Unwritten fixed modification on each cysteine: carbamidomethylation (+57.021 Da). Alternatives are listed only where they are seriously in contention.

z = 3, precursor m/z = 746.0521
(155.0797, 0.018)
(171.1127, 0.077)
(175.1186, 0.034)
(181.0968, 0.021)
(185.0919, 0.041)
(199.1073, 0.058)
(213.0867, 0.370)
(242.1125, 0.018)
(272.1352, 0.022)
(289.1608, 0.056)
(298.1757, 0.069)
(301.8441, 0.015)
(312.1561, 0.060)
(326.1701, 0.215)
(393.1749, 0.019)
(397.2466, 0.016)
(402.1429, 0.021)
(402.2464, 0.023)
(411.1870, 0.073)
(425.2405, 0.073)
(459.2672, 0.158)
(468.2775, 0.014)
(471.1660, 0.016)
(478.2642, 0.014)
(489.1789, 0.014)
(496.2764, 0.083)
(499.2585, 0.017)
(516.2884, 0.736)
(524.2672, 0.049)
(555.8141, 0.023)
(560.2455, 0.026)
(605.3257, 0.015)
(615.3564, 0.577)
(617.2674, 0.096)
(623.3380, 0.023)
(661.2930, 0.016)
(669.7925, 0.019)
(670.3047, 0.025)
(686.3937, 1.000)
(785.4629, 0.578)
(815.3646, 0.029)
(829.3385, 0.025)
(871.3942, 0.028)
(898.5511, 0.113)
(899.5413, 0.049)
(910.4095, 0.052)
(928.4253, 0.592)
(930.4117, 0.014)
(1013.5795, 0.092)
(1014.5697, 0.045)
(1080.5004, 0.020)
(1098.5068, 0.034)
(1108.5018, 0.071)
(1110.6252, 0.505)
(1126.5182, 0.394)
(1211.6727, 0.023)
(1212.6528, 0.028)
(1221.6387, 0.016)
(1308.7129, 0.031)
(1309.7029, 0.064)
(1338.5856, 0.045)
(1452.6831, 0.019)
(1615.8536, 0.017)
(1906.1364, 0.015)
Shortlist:
1. GPSCSKPDVPTPDIVAVGGLGGR 99%
Modifications: only the fixed ones
Calculated mass: 2235.1318 Da
From protein: Thiamine pyrophosphokinase (SMACR_05633, A0A8S8ZM02)
Position in protein: 163-185
Protein's organism: Sordaria macrospora
Observed mass: 2235.134 Da
Labelled peaks: [(155.0797, "b2"), (171.1127, "VA internal"), (175.1186, "y1"), (181.0968, "PT-H2O internal"), (185.0919, "PS internal"), (199.1073, "PT internal"), (213.0867, "PD internal"), (242.1125, "b3"), (272.1352, "y3-NH3"), (289.1608, "y3"), (298.1757, "VPT internal"), (312.1561, "PDV internal"), (326.1701, "PDI internal"), (402.1429, "b4"), (402.2464, "y4"), (411.1870, "PTPD internal"), (425.2405, "PDIV internal"), (459.2672, "y5"), (471.1660, "b5-H2O"), (489.1789, "b5"), (496.2764, "PDIVA internal"), (499.2585, "y6-NH3"), (516.2884, "y6"), (524.2672, "PTPDI internal"), (555.8141, "y12++"), (560.2455, "PSCSK internal"), (615.3564, "y7"), (617.2674, "b6"), (623.3380, "PTPDIV internal"), (661.2930, "b13-NH3++"), (669.7925, "b13++"), (686.3937, "y8"), (785.4629, "y9"), (829.3385, "b8"), (898.5511, "y10"), (910.4095, "b9-H2O"), (928.4253, "b9"), (1013.5795, "y11"), (1108.5018, "b11-H2O"), (1110.6252, "y12"), (1126.5182, "b11"), (1211.6727, "y13"), (1308.7129, "y14"), (1338.5856, "b13")]

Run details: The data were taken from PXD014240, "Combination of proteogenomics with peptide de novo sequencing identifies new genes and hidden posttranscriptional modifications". Source species: Sordaria macrospora. Experimental condition: strain: R19027 (wild type); genotype: wild type; genome: PRJNA391581; material: mycelium; time: 7 days; medium: BMM liquid medium; method: trypsin digestion, pH 8. Cleaved with trypsin.